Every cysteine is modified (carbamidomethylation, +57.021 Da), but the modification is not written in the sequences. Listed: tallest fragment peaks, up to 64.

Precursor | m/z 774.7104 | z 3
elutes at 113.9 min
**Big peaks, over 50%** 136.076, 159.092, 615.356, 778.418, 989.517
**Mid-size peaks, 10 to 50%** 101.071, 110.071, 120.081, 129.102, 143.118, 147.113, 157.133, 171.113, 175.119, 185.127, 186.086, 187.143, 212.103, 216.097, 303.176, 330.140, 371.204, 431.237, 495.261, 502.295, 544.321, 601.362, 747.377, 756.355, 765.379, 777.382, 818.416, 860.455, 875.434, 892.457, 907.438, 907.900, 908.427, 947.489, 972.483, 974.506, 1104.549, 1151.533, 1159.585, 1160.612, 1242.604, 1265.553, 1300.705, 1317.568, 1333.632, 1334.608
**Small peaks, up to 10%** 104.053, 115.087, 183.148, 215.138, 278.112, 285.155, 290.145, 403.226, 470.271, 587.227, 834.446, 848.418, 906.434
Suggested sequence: IAWVNYAGLDDDPNYALQQR (0.99)
Theoretical neutral mass: 2321.1077 Da | Bond coverage: 16 of 19 | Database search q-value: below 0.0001 | Measured neutral mass: 2321.109 Da | Stretches of unproven order: I1-A2, N5-Y6
Marked peaks:
m/z 101.071: imm Q
m/z 136.076: imm Y
m/z 143.118: GL-CO internal
m/z 157.133: a2
m/z 159.092: imm W
m/z 171.113: GL internal
m/z 175.119: y1
m/z 185.127: b2
m/z 212.103: PN internal
m/z 278.112: NY internal
m/z 303.176: y2
m/z 371.204: b3
m/z 431.237: y3
m/z 470.271: b4
m/z 495.261: y8(2+)
m/z 544.321: y4
m/z 615.356: y5
m/z 747.377: b6
m/z 778.418: y6
m/z 818.416: b7
m/z 875.434: b8
m/z 892.457: y7
m/z 972.483: y8-NH3
m/z 989.517: y8
m/z 1104.549: y9
m/z 1317.568: y11-NH3
m/z 1333.632: b12
m/z 1334.608: y11

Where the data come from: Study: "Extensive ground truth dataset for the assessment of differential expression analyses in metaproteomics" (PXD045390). Protein cleavage by trypsin. Fragmentation: HCD; instrument: Orbitrap Exploris 480.